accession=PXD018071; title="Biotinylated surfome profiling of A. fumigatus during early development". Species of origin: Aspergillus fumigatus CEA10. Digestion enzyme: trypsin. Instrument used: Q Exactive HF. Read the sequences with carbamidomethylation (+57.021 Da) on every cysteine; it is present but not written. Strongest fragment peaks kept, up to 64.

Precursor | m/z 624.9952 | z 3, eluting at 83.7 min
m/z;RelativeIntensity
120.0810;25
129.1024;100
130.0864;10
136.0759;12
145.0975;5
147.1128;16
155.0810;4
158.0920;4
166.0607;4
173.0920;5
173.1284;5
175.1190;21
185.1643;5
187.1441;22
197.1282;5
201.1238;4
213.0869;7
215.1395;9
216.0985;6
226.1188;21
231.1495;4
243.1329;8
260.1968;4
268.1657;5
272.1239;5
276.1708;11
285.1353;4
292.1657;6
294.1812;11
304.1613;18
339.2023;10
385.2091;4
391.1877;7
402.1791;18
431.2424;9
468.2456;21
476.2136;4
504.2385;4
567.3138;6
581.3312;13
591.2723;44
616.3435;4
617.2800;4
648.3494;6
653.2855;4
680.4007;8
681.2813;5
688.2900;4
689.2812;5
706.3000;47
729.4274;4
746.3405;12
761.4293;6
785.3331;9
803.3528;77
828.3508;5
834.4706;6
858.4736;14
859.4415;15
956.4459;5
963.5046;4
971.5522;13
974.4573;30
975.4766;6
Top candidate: YKVPQLEIVPN[Deamidated]SAEER
Reliability: confident, 98%
Modifications: deamidation on N11
Precursor error: +0.5 ppm
Explained intensity: 44%
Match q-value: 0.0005
Measured neutral mass: 1871.964 Da
Fragment ions: 136.0759 = imm Y, 158.0920 = y1-NH3, 175.1190 = y1, 292.1657 = b2, 304.1613 = y2, 339.2023 = int(PQL), 402.1791 = y7++, 468.2456 = int(PQLE), 504.2385 = y4, 581.3312 = int(PQLEI), 591.2723 = y5, 616.3435 = b5, 680.4007 = int(PQLEIV), 688.2900 = y6-H2O, 706.3000 = y6, 729.4274 = b6, 785.3331 = y7-H2O, 803.3528 = y7, 858.4736 = b7, 971.5522 = b8